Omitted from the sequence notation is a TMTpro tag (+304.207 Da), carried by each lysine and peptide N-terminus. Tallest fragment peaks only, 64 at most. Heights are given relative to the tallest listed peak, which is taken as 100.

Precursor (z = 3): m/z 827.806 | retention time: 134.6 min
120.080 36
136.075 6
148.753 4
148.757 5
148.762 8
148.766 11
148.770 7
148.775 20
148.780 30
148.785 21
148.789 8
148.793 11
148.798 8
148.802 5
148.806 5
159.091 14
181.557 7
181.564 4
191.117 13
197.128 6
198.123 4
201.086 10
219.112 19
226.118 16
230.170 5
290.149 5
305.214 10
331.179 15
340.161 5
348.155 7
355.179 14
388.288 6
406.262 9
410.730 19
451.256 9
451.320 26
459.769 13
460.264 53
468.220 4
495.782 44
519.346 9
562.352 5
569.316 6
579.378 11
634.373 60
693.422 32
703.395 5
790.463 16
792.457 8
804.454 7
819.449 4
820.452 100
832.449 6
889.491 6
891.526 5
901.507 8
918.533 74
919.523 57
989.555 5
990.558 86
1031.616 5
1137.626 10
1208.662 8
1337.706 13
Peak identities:
- Imm-F, 120.080
- Imm-W, 159.091
- int. AF-28, 191.117
- int. PQ-28, 198.123
- int. AE, 201.086
- int. AF, 219.112
- int. PQ, 226.118
- int. AFA, 290.149
- cleaved tag, 305.214
- int. PQN, 340.161
- int. FAE, 348.155
- b1, 406.262
- y5-17^2, 451.256
- y1, 451.320
- y5^2, 459.769
- int. PQNQ, 468.220
- b2, 519.346
- y2-17, 562.352
- y2, 579.378
- b3, 634.373
- y3, 693.422
- a4, 792.457
- y4-17, 804.454
- b4, 820.452
- a5, 891.526
- b5-18, 901.507
- y5, 918.533
- b5, 919.523
- b6, 990.558
- y6, 1031.616
- b7, 1137.626
- b8, 1208.662
- b9, 1337.706
First choice: TIDWVAFAEIIPQNQK
Conf.: confident
Modified residues: only the fixed ones
Formula: C103[13C]14H183N23[15N]4O31
Calculated mass: 2480.3924 Da
Explained intensity: 66%
Cleavages seen: 14 of 15
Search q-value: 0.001
Observed mass: 2480.396 Da

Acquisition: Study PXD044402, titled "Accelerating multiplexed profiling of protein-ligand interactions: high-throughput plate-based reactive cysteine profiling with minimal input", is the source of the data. In terms of species, the sample is from Homo sapiens. Sample details: strain: HEK293T; material: cell lysate; extract: DBIA-labelled cysteine peptides, streptavidin enrichment. Digestion of the proteins employed trypsin. Fragmentation: HCD; instrument: Orbitrap Eclipse.